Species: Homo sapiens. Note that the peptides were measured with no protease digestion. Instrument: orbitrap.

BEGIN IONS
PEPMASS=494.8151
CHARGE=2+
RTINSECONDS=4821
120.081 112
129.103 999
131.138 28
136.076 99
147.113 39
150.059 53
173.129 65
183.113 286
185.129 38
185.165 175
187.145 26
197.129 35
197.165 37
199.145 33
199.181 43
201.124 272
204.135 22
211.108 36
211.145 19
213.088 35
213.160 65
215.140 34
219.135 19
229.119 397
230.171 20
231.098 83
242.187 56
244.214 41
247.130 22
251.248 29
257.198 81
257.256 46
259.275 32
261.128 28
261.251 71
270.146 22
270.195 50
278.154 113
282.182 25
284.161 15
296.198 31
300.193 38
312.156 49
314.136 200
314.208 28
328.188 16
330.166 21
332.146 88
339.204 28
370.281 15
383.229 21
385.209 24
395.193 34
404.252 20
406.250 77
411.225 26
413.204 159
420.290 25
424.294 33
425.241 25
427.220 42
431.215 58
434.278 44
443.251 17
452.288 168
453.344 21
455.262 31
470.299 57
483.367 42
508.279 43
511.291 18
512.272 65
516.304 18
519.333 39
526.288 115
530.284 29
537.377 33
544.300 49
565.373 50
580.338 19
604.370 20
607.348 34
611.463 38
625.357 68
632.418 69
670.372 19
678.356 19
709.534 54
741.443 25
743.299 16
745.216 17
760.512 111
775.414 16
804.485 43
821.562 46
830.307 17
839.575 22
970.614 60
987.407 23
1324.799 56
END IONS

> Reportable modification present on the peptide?
None.

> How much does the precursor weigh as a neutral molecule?
The neutral mass is 987.616 Da, from (m/z − 1.00728) × 2.

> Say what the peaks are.
y1 at 150.059, a2 at 201.124, b2-H2O at 211.108, b2 at 229.119, y2-NH3 at 261.128, y2 at 278.154, b3-H2O at 339.204, IKK internal at 370.281, y3 at 406.250, b7^2 at 420.290, b4-H2O at 452.288, b4 at 470.299, KLIK internal at 483.367, y4 at 519.333, b5-H2O at 565.373, y5 at 632.418, y6 at 760.512, b7-H2O at 821.562, b7 at 839.575

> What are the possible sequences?
EVKLIKKM [very strong, 99%]